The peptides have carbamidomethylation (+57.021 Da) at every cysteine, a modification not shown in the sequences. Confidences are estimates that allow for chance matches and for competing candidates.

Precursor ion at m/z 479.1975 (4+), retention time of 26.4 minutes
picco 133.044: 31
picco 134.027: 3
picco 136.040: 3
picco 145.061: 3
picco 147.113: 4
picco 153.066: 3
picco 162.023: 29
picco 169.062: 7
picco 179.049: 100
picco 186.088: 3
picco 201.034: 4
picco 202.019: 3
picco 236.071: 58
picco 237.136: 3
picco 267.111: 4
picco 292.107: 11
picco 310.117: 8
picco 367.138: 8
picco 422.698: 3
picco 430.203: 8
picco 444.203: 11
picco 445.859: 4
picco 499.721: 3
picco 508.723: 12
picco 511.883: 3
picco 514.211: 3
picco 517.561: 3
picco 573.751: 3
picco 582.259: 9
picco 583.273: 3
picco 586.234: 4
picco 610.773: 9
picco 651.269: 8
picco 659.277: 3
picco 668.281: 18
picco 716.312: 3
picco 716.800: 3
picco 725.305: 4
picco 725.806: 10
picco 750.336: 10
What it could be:
* GDHGFHVHEFGDNTQGC - near certain
Precursor mass error: +3.2 ppm; Intensity explained: 78%; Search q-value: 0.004; Neutral mass: 1912.761 Da
Peak annotations:
- 133.044: imm. C(cam)
- 145.061: a2
- 179.049: y1
- 186.088: int(QG)
- 236.071: y2
- 237.136: int(HV)
- 267.111: int(HE)
- 292.107: b3-18
- 310.117: b3
- 367.138: b4
- 444.203: b8^2
- 445.859: b12^3
- 499.721: b9-18^2
- 508.723: b9^2
- 514.211: b5
- 517.561: b14^3
- 582.259: b10^2
- 610.773: b11^2
- 651.269: b6
- 659.277: b12-18^2
- 668.281: b12^2
- 716.800: b13-17^2
- 725.305: b13^2
- 750.336: b7

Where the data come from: Proteins were proteolysed with trypsin. MS used: Q Exactive HF.